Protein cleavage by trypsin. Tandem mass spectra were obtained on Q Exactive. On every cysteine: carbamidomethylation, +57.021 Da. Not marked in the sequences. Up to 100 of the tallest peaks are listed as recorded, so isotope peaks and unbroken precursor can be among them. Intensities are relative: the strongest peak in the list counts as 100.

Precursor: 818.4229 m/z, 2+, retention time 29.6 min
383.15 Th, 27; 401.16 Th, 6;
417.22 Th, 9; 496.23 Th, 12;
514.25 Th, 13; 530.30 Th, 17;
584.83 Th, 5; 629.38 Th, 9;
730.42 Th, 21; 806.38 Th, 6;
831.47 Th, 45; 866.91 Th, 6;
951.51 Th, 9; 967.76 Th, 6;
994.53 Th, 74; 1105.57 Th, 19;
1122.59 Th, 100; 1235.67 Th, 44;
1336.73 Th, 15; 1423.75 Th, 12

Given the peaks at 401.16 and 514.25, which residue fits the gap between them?
Difference 113.09, in line with leucine or isoleucine (L/I) (residue mass 113.08).

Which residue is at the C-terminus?
Arginine (R).

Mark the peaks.
417.22 [y(3) +NQR] | 530.30 [y(4) +I] | 629.38 [y(5) +V] | 730.42 [y(6) +T] | 831.47 [y(7) +T] | 994.53 [y(8) +Y] | 1122.59 [y(9) +Q] | 1235.67 [y(10) +L] | 1336.73 [y(11) +T] | 1423.75 [y(12) +S] | 401.16 [b(4)] | 514.25 [b(5) +L] | 1105.57 [y(9)-NH3] | 383.15 [b(4)-H2O] | 496.23 [b(5)-H2O]

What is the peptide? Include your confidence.
DPSTLQYTTVINQR, almost certain